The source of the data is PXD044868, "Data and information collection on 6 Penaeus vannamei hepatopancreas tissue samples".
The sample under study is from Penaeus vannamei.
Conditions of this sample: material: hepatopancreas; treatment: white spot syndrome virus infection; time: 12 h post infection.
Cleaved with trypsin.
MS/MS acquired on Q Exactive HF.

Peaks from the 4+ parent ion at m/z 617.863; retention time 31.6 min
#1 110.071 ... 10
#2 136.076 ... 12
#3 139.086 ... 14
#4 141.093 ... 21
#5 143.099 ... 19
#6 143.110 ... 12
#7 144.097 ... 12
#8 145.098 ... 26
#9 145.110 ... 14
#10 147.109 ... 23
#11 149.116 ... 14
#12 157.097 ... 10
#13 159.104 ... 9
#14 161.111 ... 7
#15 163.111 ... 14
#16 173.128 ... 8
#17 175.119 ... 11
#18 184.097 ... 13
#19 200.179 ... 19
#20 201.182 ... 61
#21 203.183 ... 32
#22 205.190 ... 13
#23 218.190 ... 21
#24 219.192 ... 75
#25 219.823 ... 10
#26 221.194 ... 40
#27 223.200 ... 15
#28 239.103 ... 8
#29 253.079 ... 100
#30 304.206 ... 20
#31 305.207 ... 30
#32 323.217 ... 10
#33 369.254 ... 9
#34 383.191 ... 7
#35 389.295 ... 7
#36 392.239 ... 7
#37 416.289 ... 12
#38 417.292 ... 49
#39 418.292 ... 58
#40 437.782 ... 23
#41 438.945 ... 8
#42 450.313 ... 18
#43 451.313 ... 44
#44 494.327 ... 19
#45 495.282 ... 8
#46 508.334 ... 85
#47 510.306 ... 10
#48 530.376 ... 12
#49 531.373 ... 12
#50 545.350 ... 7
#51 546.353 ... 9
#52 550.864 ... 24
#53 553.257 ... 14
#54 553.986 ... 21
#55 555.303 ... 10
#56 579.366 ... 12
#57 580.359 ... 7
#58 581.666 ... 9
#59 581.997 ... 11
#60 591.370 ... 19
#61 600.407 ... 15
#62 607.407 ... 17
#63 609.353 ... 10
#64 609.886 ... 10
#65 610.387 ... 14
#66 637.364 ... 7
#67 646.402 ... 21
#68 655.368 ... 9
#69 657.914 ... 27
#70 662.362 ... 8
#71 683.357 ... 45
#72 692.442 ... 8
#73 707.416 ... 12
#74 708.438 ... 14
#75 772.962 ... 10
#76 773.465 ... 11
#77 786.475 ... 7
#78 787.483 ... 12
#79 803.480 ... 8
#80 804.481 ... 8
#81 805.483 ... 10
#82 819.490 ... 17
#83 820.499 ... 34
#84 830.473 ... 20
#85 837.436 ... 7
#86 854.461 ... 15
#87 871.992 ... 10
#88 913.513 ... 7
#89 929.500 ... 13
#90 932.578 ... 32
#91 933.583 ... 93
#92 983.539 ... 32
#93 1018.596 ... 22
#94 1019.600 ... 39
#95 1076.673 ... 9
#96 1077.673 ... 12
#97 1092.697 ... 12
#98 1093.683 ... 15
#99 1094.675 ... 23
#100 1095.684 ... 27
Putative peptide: (itraq8)-K(itraq8)HILVDTEDTTVGK(itraq8) - firm, 99%
Modifications: an iTRAQ 8-plex tag on the N-terminus, an iTRAQ 8-plex tag on K1 and an iTRAQ 8-plex tag on K14
Formula: C88[13C]21H186N27[15N]3O33
Matched intensity: 21%
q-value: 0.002
Protein's organism: Penaeus vannamei
Termini: one end was not made by the enzyme
Order not fixed by the main ion series: none
Peak assignments:
- y1, 451.313
- y2, 508.334
- y3, 607.407
- y3^2+, 304.206
- b1^2+, 369.254
- b2^2+, 437.782
- b3^2+, 494.327
- b4^2+, 550.864
- b5^2+, 600.407
- b6^2+, 657.914
- b6^3+, 438.945
- b7^2+, 708.438
- b8^2+, 772.962
- b9^2+, 830.473
- b9^3+, 553.986
- b10-H2O^2+, 871.992
- Imm-H, 110.071
- whole tag, 305.207
- b8^2+ M+1, 773.465